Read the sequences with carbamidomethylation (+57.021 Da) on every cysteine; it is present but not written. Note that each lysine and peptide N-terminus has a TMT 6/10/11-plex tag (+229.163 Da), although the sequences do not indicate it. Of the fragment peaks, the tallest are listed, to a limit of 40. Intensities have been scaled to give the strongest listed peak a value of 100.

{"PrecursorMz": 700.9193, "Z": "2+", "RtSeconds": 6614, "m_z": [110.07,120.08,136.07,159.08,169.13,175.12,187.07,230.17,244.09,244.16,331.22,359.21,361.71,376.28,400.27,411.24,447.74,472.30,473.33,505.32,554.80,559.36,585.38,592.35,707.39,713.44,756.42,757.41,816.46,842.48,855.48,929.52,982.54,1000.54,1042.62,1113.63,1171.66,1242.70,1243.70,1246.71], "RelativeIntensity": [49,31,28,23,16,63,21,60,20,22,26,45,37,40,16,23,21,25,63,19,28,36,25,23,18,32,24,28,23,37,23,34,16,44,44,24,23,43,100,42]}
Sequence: ELLQESALIR
Match confidence: 99%
Other possibilities: nothing close
PTMs: only the fixed ones | Bonds covered: 8 of 9 | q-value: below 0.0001 | Precursor neutral mass: 1399.824 Da
Assignments:
y1+	175.12
cleaved tag	230.17
a1+	331.22
b1+	359.21
b2+	472.30
y5+	559.36
b3+	585.38
b4+	713.44
y7+	816.46
b5+	842.48
b7-H2O+	982.54
b7+	1000.54
y9+	1042.62
b8+	1113.63

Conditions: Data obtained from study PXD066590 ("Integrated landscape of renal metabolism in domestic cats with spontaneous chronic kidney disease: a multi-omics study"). Species: Felis catus. Experimental condition: material: kidney cortex. The peptides result from digestion with trypsin. Acquisition instrument: Orbitrap Fusion Lumos.